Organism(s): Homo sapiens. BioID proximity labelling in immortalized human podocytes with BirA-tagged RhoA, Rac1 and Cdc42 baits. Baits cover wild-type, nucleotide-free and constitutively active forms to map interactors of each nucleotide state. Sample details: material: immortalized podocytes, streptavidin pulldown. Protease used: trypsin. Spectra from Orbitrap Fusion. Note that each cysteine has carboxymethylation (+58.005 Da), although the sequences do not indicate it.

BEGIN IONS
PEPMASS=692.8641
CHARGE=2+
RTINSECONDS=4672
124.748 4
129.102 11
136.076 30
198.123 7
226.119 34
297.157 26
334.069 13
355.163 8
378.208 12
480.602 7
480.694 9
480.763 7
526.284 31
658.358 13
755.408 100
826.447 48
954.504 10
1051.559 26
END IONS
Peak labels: y6+ at 658.358, y7+ at 755.408, y7++ at 378.208, y8+ at 826.447, y9+ at 954.504, y10+ at 1051.559, y10++ at 526.284, internal-PQ-CO at 198.123, internal-PQ at 226.119, internal-PQA at 297.157, imm. Y at 136.076
Top hit: LGYPQAPPSGLER
Reliability: 0.90
Modified residues: none; Calculated monoisotopic mass: 1383.7147 Da; Backbone bonds with an ion: 5 of 12; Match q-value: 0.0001; Species: Homo sapiens; Order not shown by the fragments: L1-Y3, P8-R13